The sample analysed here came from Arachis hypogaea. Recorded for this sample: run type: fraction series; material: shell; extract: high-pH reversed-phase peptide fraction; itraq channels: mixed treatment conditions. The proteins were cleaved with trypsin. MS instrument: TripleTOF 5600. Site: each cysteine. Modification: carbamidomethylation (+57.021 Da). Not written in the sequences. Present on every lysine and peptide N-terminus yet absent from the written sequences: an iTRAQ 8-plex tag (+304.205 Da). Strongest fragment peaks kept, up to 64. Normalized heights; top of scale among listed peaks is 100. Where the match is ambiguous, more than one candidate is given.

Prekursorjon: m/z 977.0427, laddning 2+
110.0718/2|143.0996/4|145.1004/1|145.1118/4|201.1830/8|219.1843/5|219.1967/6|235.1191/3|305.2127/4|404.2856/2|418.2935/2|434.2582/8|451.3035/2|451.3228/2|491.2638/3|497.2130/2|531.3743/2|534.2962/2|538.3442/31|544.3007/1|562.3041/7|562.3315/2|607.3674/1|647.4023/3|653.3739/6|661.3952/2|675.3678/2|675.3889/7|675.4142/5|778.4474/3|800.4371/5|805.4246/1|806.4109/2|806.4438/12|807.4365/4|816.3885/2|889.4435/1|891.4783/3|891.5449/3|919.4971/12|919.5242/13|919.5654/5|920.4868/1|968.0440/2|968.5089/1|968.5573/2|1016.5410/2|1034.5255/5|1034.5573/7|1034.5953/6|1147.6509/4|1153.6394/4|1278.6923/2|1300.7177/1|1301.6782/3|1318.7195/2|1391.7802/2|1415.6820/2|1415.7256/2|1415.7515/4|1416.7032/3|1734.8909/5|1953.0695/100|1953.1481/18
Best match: EGALMLPHFN[Deamidated]SK [confident]
Modified residues: deamidation on N10
Calculated monoisotopic mass: 1952.0651 Da
Precursor error: +2.9 ppm
Share of listed intensity explained: 66%
Bonds covered: 9 of 11
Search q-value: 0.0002
Order taken from the database: G2-A3, P7-H8
Peak labels:
mz,ion
110.0718,H immonium
305.2127,tag ion
434.2582,b(1)
451.3228,y(1)
497.2130,int PHFN[Deamidated]
538.3442,y(2)
544.3007,b(3)-H2O
562.3041,b(3)
647.4023,a(4)
653.3739,y(3)
675.3889,b(4)
778.4474,a(5)
800.4371,y(4)
806.4438,b(5)
919.4971,y(5)-H2O
919.5242,b(6)
920.4868,y(5)-NH3
968.0440,parent-H2O 2+
968.5089,parent-NH3 2+
1016.5410,y(6)-H2O
1034.5573,y(6)
1147.6509,y(7)
1153.6394,b(8)
1278.6923,y(8)
1300.7177,b(9)
1391.7802,y(9)
1415.7256,b(10)
1953.0695,parent